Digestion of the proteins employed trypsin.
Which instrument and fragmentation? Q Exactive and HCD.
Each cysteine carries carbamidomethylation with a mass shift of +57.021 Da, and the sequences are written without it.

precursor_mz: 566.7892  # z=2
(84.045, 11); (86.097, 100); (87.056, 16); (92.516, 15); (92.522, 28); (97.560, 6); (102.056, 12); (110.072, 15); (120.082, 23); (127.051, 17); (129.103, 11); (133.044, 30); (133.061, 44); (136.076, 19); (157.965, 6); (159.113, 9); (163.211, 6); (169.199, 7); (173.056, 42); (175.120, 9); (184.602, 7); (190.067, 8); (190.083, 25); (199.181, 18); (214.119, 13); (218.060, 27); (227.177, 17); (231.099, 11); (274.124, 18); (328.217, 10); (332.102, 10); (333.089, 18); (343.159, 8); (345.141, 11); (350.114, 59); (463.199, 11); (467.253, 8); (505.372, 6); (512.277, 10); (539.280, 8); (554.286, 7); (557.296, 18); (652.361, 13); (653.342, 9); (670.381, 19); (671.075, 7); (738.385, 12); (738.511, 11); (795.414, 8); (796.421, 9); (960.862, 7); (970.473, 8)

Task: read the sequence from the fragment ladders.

The precursor at m/z 566.7892 with charge 2+ has a neutral mass of 1131.564 Da.

Take water plus a proton (19.018) as the start and read the y series from the C-terminus:
y1 133.061: +114.043 = N
y2 190.083: +57.022 = G
y3 350.114: +160.031 = C(+57.02)
y4 463.199: +113.085 = L/I
From the final y ion to the full peptide (MH+): 669.37 = a stretch that the mass alone does not identify

b fragments, read from the N-terminus, starting with one proton (1.007):
b2 227.177: +226.170 = perhaps L/I + L/I
b ion 670.381: +443.204 = a stretch that the mass alone does not identify

What the steps support is [226.170][443.204]LCGN; they leave the rest open. Each L may be isoleucine.

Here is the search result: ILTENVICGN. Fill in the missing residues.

226.170 = IL (calculated 226.168)
443.204 = TENV (calculated 443.202)
Whole peptide: calculated 1131.559 Da, measured 1131.564.

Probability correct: 99%
Ion assignments:
imm(E-H2O): 84.045
imm(L/I): 86.097
imm(N): 87.056
imm(E): 102.056
imm(C(cam)): 133.044
y1: 133.061
y2-NH3: 173.056
internal-CG-CO: 190.067
y2: 190.083
a2: 199.181
internal-NV: 214.119
internal-CG: 218.060
b2: 227.177
internal-TE: 231.099
internal-IC: 274.124
y3-H2O: 332.102
y3-NH3: 333.089
internal-TEN: 345.141
y3: 350.114
y4: 463.199
b5-NH3: 554.286
b6: 670.381